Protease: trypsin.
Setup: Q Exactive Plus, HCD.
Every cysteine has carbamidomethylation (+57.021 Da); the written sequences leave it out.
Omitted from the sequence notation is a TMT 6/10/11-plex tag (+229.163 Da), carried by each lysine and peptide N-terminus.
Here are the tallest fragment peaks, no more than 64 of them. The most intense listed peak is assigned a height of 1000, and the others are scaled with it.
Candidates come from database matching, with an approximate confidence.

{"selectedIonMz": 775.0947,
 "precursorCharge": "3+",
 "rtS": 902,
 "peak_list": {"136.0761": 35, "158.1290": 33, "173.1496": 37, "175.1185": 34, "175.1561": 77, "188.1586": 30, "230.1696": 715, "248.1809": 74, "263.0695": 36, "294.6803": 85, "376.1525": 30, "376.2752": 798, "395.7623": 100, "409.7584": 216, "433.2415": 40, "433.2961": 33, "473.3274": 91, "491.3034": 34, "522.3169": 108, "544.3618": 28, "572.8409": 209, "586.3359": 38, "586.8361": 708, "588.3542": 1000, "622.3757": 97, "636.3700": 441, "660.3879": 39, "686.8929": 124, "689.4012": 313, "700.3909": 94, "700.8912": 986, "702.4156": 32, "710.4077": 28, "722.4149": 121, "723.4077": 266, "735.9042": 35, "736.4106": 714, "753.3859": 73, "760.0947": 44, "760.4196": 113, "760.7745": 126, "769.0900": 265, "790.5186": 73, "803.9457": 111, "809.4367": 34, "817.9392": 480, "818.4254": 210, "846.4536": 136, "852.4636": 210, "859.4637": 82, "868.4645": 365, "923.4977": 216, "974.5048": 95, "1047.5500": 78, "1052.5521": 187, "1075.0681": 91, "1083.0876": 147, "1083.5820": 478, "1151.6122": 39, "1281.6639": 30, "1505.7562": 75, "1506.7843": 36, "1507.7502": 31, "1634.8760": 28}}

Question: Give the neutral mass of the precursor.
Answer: Computed: 2322.262 Da. Method: (m/z − 1.00728) × 3.

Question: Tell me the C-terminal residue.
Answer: K, lysine.

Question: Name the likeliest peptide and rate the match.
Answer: GSSKPQEVEAYTPDK
Conf.: almost certain, 99%

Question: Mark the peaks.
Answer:
136.0761 → immonium Y
230.1696 → intact tag
294.6803 → y3++
376.2752 → y1
409.7584 → b4++
491.3034 → y2
522.3169 → b6++
586.8361 → b7++
588.3542 → y3
636.3700 → b8++
689.4012 → y4
700.8912 → b9++
736.4106 → b10++
753.3859 → y11++
769.0900 → parent-H2O+++
817.9392 → b11++
852.4636 → y5
859.4637 → b12-H2O++
868.4645 → b12++
923.4977 → y6
974.5048 → b14++
1052.5521 → y7
1151.6122 → y8
1505.7562 → y11
1634.8760 → b11

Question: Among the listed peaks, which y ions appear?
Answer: y1, y2, y3, y4, y5, y6, y7, y8 and y11.

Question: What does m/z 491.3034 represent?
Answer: Ion y2 is the peak at m/z 491.3034: the last 2 residues (DK), charge 1+.